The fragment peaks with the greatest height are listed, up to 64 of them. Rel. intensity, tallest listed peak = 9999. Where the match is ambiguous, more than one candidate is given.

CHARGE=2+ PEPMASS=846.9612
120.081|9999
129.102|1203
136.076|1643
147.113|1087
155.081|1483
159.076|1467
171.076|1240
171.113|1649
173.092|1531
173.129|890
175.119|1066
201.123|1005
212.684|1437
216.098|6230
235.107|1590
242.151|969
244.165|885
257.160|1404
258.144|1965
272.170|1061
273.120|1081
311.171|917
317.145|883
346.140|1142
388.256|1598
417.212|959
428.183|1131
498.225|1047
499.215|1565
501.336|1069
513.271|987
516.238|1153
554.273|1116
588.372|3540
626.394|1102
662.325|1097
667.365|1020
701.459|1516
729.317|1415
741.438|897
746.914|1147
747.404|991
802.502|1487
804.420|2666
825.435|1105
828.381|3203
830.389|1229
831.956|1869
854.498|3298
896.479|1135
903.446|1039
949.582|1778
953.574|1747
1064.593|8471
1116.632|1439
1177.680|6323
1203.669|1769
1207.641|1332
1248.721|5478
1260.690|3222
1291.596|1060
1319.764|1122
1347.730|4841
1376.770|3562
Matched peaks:
- y1, 147.11
- y3, 388.26
- y4, 501.34
- y5, 588.37
- y6, 701.46
- y7, 802.50
- y8, 949.58
- y9, 1064.59
- y10, 1177.68
- y11, 1248.72
- y12, 1319.76
- y13, 1376.77
- b2, 216.10
- b3, 317.15
- b6, 516.24
- y1-H2O, 129.10
- y2-H2O, 257.16
- y2-NH3, 258.14
- b5-NH3, 428.18
- b6-H2O, 498.23
- b6-NH3, 499.22
- int. TG, 159.08
- int. LS-CO, 173.13
- int. LS, 201.12
- int. LQ, 242.15
- int. NTG, 273.12
- immonium F, 120.08
Candidate: TNTGAALN[Deamidated]FTLSLLQK
Estimated confidence: 99%
Other candidates: nothing close
Modifications: deamidation on N8 | Explained intensity: 55% | Taxon: Homo sapiens | Precursor neutral mass: 1691.908 Da

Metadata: Taxon: Homo sapiens. The spectra were recorded with HCD fragmentation.